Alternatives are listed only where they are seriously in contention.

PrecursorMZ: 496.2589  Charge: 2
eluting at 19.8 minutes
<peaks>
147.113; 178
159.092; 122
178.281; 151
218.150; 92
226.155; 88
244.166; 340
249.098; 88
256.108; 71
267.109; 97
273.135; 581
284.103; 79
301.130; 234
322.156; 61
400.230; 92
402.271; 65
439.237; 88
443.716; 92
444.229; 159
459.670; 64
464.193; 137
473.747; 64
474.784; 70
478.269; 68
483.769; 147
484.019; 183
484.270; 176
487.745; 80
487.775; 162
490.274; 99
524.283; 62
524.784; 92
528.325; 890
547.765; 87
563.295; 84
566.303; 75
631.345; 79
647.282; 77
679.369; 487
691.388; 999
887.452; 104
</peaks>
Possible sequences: {"NWYPRQK": "99%"}
Calculated mass: 990.5035 Da; Mass error: -0.3 ppm; From protein: DNA-dependent protein kinase catalytic subunit (PRKDC, P78527); Observed mass: 990.503 Da; Residues the ladder does not order: P4-Q6
Peak labels: y1 (147.113) | immonium W (159.092) | a2 (273.135) | b2-17 (284.103) | b2 (301.130) | y6(2+) (439.237) | b3 (464.193) | precursor-17(2+) (487.745) | y4 (528.325) | y5 (691.388)

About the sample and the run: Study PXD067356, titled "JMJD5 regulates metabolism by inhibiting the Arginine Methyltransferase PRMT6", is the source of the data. The study's record names Homo sapiens and Mus musculus. Experimental condition: genotype: JMJD5 catalytically dead mutant. For digestion, trypsin was used. Instrument = Orbitrap Fusion Lumos; fragmentation = HCD.